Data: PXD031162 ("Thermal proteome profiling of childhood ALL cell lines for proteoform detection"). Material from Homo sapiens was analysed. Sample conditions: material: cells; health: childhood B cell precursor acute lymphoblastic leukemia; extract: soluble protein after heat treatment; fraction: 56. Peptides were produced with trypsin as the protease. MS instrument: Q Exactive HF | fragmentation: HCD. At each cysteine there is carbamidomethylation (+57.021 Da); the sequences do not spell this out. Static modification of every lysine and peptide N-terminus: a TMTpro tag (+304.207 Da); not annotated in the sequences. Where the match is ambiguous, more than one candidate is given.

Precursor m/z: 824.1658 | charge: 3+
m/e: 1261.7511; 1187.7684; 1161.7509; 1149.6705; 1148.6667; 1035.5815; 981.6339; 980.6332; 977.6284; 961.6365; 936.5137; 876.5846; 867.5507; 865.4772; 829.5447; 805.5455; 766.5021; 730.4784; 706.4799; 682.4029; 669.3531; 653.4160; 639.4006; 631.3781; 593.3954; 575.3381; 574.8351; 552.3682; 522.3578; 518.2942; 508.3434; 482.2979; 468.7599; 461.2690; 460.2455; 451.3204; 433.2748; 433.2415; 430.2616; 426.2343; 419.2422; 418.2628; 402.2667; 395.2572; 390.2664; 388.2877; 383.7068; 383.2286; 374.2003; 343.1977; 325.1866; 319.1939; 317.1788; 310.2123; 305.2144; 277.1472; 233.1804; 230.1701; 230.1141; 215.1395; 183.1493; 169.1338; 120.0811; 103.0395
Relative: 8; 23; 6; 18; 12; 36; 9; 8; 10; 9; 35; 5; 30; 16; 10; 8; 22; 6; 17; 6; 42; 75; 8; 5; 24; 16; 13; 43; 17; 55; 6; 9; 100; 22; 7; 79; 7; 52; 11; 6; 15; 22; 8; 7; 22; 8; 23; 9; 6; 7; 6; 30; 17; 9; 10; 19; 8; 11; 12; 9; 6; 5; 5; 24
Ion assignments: 305.2144: intact tag; 325.1866: int ITQ-H2O; 343.1977: int ITQ; 451.3204: y1; 552.3682: y2; 639.4006: y15(3+); 653.4160: y3; 669.3531: b3; 766.5021: y4; 865.4772: b5; 867.5507: y5; 936.5137: b6; 980.6332: y6; 981.6339: y6 iso1; 1035.5815: b7; 1148.6667: b8; 1149.6705: b8 iso1; 1261.7511: b9
First choice: YSNPVAVIITQLTITTK
Conf.: high
Formula: C101[13C]14H194N22[15N]4O32 | Monoisotopic mass: 2469.4704 Da | Mass error: +2.1 ppm | Share of listed intensity explained: 39% | Cleavages seen: 13 of 16 | Protein match: BTB/POZ domain-containing protein KCTD6 (KCTD6, Q8NC69) | Position in protein: 132-148 | Measured neutral mass: 2469.476 Da | Stretches of unproven order: Y1-S2, P4-V5, T10-Q11